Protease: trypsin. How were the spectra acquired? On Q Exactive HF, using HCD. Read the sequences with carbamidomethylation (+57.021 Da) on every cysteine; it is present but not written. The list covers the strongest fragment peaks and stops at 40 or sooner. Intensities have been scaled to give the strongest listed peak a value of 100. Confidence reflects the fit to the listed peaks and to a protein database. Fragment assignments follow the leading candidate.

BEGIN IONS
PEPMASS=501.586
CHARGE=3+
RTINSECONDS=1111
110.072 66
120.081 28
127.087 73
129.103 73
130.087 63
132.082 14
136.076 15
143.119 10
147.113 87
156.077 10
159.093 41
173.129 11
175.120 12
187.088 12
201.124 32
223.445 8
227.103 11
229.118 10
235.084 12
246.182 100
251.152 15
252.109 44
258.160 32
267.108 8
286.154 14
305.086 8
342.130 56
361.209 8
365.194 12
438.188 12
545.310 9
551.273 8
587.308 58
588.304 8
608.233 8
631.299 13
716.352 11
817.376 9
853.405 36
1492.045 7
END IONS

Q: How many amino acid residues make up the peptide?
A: Peptide length = 12 residues.

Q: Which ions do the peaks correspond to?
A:
immonium H 110.072
y1-H2O 129.103
y1-NH3 130.087
y1 147.113
immonium W 159.093
int. EP 227.103
y2 246.182
int. HL 251.152
int. NH 252.109
a2 258.160
int. HE 267.108
b2 286.154
int. PED 342.130
y3 361.209
int. NHL 365.194
int. WNH 438.188
int. WNHL 551.273
y5 587.308
y6 716.352
y7 853.405

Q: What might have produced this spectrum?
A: VWNHLHEPEDVK
Assignment confidence: confident, 99%

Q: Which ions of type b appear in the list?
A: b2.

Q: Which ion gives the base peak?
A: mz=246.182; ion=y2; description=the last 2 residues (VK), charge 1+